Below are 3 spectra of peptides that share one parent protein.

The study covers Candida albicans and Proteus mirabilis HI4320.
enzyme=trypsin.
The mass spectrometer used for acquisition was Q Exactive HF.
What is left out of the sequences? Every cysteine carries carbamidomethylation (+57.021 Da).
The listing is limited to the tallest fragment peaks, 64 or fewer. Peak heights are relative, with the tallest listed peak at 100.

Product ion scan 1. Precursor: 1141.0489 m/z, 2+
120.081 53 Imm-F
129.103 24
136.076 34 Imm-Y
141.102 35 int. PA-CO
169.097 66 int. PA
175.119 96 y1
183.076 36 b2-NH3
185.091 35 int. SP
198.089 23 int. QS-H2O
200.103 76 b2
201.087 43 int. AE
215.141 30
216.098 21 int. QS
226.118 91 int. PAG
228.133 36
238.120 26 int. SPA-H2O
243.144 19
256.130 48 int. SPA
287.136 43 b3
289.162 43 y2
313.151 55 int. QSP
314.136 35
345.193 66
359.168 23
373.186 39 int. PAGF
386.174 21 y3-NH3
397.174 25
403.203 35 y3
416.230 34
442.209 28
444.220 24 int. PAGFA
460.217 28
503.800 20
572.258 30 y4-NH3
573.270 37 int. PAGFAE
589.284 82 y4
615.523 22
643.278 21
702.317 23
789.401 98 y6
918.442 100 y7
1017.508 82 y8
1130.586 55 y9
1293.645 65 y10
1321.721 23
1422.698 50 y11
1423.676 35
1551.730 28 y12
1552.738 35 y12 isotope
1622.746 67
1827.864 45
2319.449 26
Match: AQSPAGFAEEYIVESIWNNR, 0.99

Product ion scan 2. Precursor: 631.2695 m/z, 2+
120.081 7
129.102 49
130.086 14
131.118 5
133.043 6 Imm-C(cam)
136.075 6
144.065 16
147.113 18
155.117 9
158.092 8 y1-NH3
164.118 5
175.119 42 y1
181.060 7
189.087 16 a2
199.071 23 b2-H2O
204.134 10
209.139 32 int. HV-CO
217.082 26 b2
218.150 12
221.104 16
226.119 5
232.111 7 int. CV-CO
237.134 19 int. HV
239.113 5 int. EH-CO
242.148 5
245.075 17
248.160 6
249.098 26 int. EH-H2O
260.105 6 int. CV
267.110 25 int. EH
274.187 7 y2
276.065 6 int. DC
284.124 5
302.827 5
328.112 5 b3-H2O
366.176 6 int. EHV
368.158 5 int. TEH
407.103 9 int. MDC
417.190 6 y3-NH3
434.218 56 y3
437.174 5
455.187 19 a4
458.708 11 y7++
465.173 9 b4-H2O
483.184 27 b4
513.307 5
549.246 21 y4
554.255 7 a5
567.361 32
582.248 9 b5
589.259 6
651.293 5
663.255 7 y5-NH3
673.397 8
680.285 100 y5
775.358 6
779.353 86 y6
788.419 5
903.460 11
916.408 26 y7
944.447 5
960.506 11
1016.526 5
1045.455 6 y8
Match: DTEHVMDCVR, 0.99

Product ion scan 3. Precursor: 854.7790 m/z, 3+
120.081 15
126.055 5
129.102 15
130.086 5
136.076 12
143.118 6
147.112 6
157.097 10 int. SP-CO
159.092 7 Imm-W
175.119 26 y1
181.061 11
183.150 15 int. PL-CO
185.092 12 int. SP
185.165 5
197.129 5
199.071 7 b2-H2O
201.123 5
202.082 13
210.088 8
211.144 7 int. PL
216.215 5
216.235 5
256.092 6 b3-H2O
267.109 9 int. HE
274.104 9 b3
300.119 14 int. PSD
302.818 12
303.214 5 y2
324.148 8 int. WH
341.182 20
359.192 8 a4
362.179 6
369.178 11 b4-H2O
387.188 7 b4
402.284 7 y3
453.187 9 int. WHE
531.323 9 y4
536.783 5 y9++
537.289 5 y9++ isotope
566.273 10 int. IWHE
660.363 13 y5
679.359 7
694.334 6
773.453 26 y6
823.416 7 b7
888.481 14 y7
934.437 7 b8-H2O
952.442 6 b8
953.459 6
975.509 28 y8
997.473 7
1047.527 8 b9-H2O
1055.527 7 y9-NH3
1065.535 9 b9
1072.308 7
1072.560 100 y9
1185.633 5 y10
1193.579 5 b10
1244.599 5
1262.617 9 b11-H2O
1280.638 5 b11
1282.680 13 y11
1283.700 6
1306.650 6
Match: ESGIIWHELQSPLPSDLEEVKR, 0.99

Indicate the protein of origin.
Fatty acid metabolism regulator protein (fadR, B4EXU3, Proteus mirabilis).

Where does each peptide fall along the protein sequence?
AQSPAGFAEEYIVESIWNNR (5-24), DTEHVMDCVR (204-213), ESGIIWHELQSPLPSDLEEVKR (218-239).

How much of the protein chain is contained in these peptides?
Of the 239 residues in the protein, the peptides cover 52, or 22%.